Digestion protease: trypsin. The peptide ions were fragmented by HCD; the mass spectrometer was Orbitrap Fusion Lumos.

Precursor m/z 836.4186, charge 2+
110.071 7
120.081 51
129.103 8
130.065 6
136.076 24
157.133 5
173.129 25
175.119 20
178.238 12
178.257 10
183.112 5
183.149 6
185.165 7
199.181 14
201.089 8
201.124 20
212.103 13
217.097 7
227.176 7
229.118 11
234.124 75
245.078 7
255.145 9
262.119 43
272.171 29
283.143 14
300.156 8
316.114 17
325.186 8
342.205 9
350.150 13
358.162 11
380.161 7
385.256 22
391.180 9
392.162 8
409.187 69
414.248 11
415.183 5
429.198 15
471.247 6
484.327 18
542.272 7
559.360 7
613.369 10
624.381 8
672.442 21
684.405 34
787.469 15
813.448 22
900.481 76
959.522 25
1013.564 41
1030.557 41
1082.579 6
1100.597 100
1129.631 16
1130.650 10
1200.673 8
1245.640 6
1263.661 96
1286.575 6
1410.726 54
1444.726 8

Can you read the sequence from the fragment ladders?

With a charge of 2+, the precursor at m/z 836.4186 amounts to 1670.823 Da as a neutral molecule.

With water plus a proton (19.018) as the starting point, the y ladder from the C-terminus reads:
y1 175.119: +156.101 = R
y2 272.171: +97.052 = P
y3 385.256: +113.085 = L/I
y4 484.327: +99.071 = V
y5 613.369: +129.042 = E
y6 684.405: +71.036 = A
y7 813.448: +129.043 = E
y8 900.481: +87.033 = S
y9 1013.564: +113.083 = L/I
y10 1100.597: +87.033 = S
y11 1263.661: +163.064 = Y
y12 1410.726: +147.065 = F
MH+ exceeds the last y ion by 261.10, corresponding to possibly F + N

Here is the b series, read from the N-terminus and starting from a proton (1.007):
b2 262.119: +261.112 = possibly F + N
b3 409.187: +147.068 = F

That gives {261.112}FYSLSEAEVLPR; these steps do not settle the rest. Each L may be isoleucine.

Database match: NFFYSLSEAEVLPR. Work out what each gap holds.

261.112 = NF (calculated 261.111)
The whole peptide comes to 1670.830 Da, against 1670.823 measured.

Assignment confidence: strong, 90%
Fragment assignments: 120.081 imm(F), 136.076 imm(Y), 173.129 int SL-CO, 175.119 y1, 183.112 int SL-H2O, 201.089 int EA, 201.124 int SL, 229.118 int EV, 234.124 a2, 255.145 y2-NH3, 262.119 b2, 272.171 y2, 300.156 int AEV, 342.205 int EVL, 385.256 y3, 391.180 b3-H2O, 392.162 b3-NH3, 409.187 b3, 429.198 int EAEV, 484.327 y4, 613.369 y5, 684.405 y6, 813.448 y7, 900.481 y8, 1013.564 y9, 1082.579 y10-H2O, 1100.597 y10, 1245.640 y11-H2O, 1263.661 y11, 1410.726 y12